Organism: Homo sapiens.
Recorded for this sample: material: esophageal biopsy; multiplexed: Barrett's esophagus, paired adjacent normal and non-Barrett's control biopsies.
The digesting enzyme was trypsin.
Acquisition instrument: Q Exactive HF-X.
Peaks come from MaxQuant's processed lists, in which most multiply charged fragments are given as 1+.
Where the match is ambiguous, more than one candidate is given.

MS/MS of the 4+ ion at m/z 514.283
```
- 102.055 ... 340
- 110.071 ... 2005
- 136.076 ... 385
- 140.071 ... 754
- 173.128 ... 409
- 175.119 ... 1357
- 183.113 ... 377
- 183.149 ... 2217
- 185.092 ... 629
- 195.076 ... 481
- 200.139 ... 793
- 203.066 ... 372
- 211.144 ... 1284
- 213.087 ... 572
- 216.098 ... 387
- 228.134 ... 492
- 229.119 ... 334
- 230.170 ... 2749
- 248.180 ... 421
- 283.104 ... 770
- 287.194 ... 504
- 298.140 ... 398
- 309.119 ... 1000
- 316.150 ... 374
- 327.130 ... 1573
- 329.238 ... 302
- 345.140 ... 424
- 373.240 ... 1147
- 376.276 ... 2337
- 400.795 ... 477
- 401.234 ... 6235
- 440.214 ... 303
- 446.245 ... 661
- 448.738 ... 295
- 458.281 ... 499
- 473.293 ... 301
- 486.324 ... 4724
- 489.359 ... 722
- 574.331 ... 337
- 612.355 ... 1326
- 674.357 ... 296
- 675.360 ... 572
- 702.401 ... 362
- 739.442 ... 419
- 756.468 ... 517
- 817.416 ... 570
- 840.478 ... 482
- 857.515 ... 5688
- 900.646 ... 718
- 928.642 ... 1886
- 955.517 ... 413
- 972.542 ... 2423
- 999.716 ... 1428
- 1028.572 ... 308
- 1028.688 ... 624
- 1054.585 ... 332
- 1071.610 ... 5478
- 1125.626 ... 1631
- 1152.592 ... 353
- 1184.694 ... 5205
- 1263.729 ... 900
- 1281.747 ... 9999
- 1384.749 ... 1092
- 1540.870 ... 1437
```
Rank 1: ETNLDSLPLVDTHSK[TMT6plex]R
Probability correct: 0.99
PTMs: a TMT 6/10/11-plex tag on K15
Share of listed intensity explained: 56%
Measured neutral mass: 2053.103 Da
Fragment assignments: y9 (1281.747) | y5 (857.515) | y7 (1071.610) | y8 (1184.694) | intact tag (230.170) | y6 (972.542) | internal LP-CO (183.149) | imm H (110.071) | b3-H2O (327.130) | y1 (175.119) | internal LP (211.144) | y9-H2O (1263.729) | internal NL-CO (200.139) | b2-H2O (213.087) | y4 (756.468) | internal NL (228.134) | b3 (345.140) | y4-NH3 (739.442) | y6-NH3 (955.517) | internal LDS-H2O (298.140) | internal TN (216.098) | internal LDS (316.150) | internal DS (203.066) | a1 (102.055) | internal LD (229.119) | y7-NH3 (1054.585) | b4-H2O (440.214)